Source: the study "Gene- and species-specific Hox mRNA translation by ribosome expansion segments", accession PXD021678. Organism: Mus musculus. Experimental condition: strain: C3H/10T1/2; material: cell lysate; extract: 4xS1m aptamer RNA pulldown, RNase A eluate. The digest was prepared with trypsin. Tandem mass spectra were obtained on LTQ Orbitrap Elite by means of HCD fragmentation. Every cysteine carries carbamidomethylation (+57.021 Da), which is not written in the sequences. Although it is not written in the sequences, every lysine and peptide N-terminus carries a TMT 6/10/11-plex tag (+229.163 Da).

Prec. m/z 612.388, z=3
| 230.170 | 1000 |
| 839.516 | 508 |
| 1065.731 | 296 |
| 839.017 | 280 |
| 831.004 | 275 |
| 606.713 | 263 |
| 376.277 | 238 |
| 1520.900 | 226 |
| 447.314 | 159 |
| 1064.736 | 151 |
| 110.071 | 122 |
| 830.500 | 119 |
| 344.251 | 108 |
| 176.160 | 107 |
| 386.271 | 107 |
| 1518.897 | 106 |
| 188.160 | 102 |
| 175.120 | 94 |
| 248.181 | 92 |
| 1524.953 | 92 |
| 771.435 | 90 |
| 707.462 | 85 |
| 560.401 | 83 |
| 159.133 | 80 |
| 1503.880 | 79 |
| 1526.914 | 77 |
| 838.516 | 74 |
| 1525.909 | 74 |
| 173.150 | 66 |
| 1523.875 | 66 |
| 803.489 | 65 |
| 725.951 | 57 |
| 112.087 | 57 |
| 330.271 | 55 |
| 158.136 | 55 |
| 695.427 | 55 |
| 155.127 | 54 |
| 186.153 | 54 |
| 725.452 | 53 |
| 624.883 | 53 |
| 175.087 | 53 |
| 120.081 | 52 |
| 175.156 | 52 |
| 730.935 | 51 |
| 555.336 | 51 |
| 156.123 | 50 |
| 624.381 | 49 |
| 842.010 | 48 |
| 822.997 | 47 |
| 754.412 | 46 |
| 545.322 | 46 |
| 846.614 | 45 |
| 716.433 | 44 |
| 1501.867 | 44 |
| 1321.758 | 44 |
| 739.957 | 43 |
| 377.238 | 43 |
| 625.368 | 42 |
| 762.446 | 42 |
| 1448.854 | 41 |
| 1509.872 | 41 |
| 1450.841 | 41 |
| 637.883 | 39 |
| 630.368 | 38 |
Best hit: RNAAEKFLAK 99%
Modified residues: only the fixed ones; Chemical formula: C75[13C]12H146N19[15N]3O20; Calculated monoisotopic mass: 1834.1397 Da; Matched intensity: 38%; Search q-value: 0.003; Source protein: Interferon-inducible double-stranded RNA-dependent protein kinase activator A (Prkra, Q9WTX2); Residues: 182-191; Protein's organism: Mus musculus; Neutral mass: 1834.142 Da; Order not shown by the fragments: N2-E5
Peak identities:
- tag ion, 230.170
- precursor-NH3³⁺, 606.713
- y1, 376.277
- y2, 447.314
- y5, 1064.736
- b1, 386.271
- b5, 771.435
- y4, 707.462
- y3, 560.401
- y9²⁺ isotope, 725.951
- Imm-R-NH3, 112.087
- y9²⁺, 725.452
- Imm-F, 120.081
- b4-H2O, 624.381
- b5-NH3, 754.412
- y9-H2O²⁺, 716.433
- b4-NH3, 625.368